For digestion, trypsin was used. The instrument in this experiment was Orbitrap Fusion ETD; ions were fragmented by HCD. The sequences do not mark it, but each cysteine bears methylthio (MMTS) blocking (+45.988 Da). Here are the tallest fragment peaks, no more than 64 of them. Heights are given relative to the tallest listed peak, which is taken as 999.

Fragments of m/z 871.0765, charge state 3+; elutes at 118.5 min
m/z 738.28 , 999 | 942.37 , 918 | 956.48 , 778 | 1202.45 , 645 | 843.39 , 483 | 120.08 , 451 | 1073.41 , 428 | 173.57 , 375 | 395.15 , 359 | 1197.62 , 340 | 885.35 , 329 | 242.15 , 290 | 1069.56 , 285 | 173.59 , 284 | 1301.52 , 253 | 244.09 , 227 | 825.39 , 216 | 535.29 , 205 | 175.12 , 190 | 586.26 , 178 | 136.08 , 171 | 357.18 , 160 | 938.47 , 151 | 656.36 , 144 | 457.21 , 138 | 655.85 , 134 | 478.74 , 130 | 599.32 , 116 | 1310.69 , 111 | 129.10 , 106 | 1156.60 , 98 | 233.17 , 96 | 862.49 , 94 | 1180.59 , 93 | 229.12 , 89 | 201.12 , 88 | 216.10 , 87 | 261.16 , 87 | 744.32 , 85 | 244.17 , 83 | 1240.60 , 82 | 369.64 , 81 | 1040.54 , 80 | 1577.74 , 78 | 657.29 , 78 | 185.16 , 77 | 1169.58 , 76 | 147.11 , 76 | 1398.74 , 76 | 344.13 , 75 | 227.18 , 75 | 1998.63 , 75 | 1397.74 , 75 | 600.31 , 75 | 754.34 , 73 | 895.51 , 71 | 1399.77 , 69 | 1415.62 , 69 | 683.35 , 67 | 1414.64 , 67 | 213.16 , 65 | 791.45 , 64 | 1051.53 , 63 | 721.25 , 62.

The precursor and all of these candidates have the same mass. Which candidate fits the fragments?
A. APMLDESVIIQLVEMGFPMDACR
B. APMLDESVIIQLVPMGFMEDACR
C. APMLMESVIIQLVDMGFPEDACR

A - APMLDESVIIQLVEMGFPMDACR.

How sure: 99%
What each peak is:
mz,ion
738.28,y6+
942.37,y8+
956.48,b9+
1202.45,y10+
843.39,b8+
120.08,F immonium
1073.41,y9+
395.15,y3+
1197.62,b11+
885.35,y7+
242.15,internal IQ
1069.56,b10+
1301.52,y11+
825.39,b8-H2O+
175.12,y1+
586.26,internal PMLDE
938.47,b9-H2O+
457.21,internal PMLD
1310.69,b12+
1180.59,b11-NH3+
229.12,internal LD
201.12,internal LD-CO
744.32,b7+
369.64,y6++
657.29,b6+
185.16,internal VI-CO
344.13,internal PMD
227.18,internal II
213.16,internal VI
721.25,y6-NH3+